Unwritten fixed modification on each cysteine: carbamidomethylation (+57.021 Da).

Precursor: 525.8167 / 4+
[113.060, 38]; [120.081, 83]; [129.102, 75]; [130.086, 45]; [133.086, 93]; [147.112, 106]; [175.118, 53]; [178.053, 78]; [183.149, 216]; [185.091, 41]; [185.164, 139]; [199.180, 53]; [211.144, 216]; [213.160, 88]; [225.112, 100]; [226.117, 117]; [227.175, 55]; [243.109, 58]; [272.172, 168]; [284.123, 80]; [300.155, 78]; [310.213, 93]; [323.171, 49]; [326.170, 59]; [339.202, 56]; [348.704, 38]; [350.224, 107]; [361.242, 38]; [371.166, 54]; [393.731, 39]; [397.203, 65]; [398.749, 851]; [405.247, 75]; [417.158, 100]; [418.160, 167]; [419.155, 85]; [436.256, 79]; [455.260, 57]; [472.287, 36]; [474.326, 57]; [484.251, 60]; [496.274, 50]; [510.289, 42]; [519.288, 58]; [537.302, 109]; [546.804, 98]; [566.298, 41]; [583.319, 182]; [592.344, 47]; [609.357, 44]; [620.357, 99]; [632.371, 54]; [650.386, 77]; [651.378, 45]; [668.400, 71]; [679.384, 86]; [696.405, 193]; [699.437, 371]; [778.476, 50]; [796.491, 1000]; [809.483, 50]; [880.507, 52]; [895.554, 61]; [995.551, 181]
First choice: LVNQQLLADPLVPPQLTIK (99%)
Mods: none
Error: +1.1 ppm
Intensity explained: 74%
Organism: Homo sapiens
Neutral mass: 2099.238 Da
Fragment assignments:
| m/z | ion |
|---|---|
| 129.102 | y1-H2O |
| 130.086 | y1-NH3 |
| 147.112 | y1 |
| 183.149 | PL-CO internal |
| 185.164 | a2 |
| 199.180 | LL-CO internal |
| 211.144 | PL internal |
| 213.160 | b2 |
| 226.117 | PQ internal |
| 227.175 | LL internal |
| 243.109 | NQ internal |
| 284.123 | ADP internal |
| 300.155 | LAD internal |
| 310.213 | PLV internal |
| 323.171 | PPQ internal |
| 326.170 | DPL internal |
| 339.202 | PQL internal |
| 350.224 | y6²⁺ |
| 361.242 | y3 |
| 371.166 | NQQ internal |
| 398.749 | y7²⁺ |
| 436.256 | PPQL internal |
| 455.260 | b4 |
| 474.326 | y4 |
| 484.251 | NQQL internal |
| 537.302 | PPQLT internal |
| 566.298 | b5-NH3 |
| 583.319 | b5 |
| 632.371 | PLVPPQ internal |
| 650.386 | PPQLTI internal |
| 679.384 | b6-NH3 |
| 696.405 | b6 |
| 699.437 | y6 |
| 778.476 | y7-H2O |
| 796.491 | y7 |
| 809.483 | b7 |
| 895.554 | y8 |
| 995.551 | b9 |

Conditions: The analysed material came from Homo sapiens. Sample conditions: material: colorectal tissue, microdissected cells (FFPE); clinical group: normal mucosa. Proteolytic enzyme: trypsin. Peptides were fragmented with HCD.